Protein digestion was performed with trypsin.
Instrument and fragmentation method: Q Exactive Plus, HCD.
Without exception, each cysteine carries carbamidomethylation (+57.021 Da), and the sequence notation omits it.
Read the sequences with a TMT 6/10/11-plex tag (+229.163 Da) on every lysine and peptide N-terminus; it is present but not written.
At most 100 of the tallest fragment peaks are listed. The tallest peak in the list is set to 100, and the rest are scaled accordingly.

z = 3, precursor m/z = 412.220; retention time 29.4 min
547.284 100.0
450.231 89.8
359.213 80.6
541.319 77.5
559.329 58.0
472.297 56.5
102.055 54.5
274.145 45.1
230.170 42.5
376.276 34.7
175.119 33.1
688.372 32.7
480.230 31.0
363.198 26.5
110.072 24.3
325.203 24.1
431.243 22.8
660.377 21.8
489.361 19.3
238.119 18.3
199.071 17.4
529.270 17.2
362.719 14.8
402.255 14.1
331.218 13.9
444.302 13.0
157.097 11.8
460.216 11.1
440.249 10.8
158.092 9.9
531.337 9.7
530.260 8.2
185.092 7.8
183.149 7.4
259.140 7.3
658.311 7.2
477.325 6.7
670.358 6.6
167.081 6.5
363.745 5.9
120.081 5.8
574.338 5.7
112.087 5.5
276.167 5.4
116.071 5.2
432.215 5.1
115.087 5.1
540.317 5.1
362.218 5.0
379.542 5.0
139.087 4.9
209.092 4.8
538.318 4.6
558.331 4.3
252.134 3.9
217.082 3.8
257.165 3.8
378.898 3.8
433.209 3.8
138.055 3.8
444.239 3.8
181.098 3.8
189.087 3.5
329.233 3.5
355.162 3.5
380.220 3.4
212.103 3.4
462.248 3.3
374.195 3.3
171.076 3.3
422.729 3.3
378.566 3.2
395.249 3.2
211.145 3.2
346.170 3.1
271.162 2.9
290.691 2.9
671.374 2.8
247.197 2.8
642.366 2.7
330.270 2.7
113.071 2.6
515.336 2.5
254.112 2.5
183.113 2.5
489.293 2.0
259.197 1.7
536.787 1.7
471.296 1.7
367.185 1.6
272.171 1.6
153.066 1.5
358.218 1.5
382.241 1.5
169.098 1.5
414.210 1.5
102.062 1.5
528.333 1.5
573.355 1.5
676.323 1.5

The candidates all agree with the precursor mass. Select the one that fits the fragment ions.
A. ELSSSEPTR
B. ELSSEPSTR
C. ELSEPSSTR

Option C, ELSEPSSTR.

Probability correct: 99%
Marked peaks: 102.06 imm E, 112.09 imm R-NH3, 157.10 PS-CO internal, 158.09 y1-NH3, 167.08 PS-H2O internal, 171.08 ST-H2O internal, 175.12 y1, 185.09 PS internal, 189.09 ST internal, 199.07 SE-H2O internal, 217.08 SE internal, 230.17 tag ion, 259.14 y2-NH3, 274.15 y5++, 276.17 y2, 331.22 a1, 346.17 y3-NH3, 359.21 b1, 363.20 y3, 432.22 y4-H2O, 433.21 y4-NH3, 444.30 a2, 450.23 y4, 472.30 b2, 529.27 y5-H2O, 530.26 y5-NH3, 531.34 a3, 541.32 b3-H2O, 547.28 y5, 559.33 b3, 658.31 y6-H2O, 660.38 a4, 670.36 b4-H2O, 676.32 y6, 688.37 b4